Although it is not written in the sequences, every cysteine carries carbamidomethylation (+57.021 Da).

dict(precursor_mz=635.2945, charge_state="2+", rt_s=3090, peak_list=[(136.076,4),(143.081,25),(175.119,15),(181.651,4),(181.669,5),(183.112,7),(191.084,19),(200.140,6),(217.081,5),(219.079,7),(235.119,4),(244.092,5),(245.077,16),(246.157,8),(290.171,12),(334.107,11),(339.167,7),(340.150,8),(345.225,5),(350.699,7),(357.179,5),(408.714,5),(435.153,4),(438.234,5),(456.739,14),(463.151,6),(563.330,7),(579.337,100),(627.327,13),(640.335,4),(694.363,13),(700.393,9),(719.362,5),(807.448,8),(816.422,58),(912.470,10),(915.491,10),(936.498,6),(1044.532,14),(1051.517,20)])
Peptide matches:
1) SMDELDPHVAR (good)
PTMs: none | Molecular formula: C52H84N16O19S | Monoisotopic mass: 1268.5819 Da | Share of listed intensity explained: 52% | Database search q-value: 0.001 | Protein match: ESX-1 secretion-associated protein EspL (espL, P9WJB9) | Protein positions: 2-12 | Organism: Mycobacterium tuberculosis | Precursor neutral mass: 1268.574 Da
Identified fragments:
* 175.119 = y1
* 191.084 = a2
* 217.081 = internal DE-CO
* 219.079 = b2
* 235.119 = internal PH
* 245.077 = internal DE
* 246.157 = y2
* 290.171 = y5^2
* 334.107 = b3
* 345.225 = y3
* 435.153 = a4
* 463.151 = b4
* 579.337 = y5
* 694.363 = y6
* 807.448 = y7
* 936.498 = y8
* 1051.517 = y9

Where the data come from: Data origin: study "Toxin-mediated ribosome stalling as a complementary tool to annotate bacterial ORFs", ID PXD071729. The sample material stems from Mycobacterium tuberculosis H37Rv. Proteins were cut into peptides with trypsin. MS/MS acquired on Orbitrap Eclipse.